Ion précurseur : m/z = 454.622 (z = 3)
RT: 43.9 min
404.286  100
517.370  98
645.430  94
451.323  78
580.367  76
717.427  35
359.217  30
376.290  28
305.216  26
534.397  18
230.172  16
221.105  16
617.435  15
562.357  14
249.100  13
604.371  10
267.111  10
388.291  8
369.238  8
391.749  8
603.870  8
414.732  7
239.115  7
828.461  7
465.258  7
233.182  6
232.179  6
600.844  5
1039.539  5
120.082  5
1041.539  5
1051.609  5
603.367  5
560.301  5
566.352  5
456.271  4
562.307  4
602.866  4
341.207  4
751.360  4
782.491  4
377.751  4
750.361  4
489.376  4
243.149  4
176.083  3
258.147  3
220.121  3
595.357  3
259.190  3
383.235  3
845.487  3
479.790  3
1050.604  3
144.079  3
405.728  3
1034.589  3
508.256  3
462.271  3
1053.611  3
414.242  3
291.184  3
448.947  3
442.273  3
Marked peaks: {"451.323": "y1", "580.367": "y2", "717.427": "y3", "359.217": "y3++", "845.487": "y5", "517.370": "b2", "645.430": "b4", "782.491": "b5", "391.749": "b5++", "456.271": "b6++", "562.357": "y2-H2O", "828.461": "y5-NH3", "414.242": "y5-H2O++", "414.732": "y5-NH3++", "489.376": "a2", "617.435": "a4", "448.947": "parent-NH3+++", "239.115": "int HE-CO", "249.100": "int HE-H2O", "267.111": "int HE", "305.216": "intact tag"}
Interpretation: (tmtpro)-LVAGHEK(tmtpro) - 60%; or (tmtpro)-VLAGHEK(tmtpro) - 30%
Two adjacent residues could be the other way round.
Observed mass: 1360.844 Da

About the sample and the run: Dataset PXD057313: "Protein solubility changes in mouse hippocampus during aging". Material from Mus musculus was analysed. Sample details: run type: fraction series; material: hippocampus; fraction: 1. The digesting enzyme was trypsin. Spectra were recorded on Orbitrap Exploris 480 using HCD fragmentation.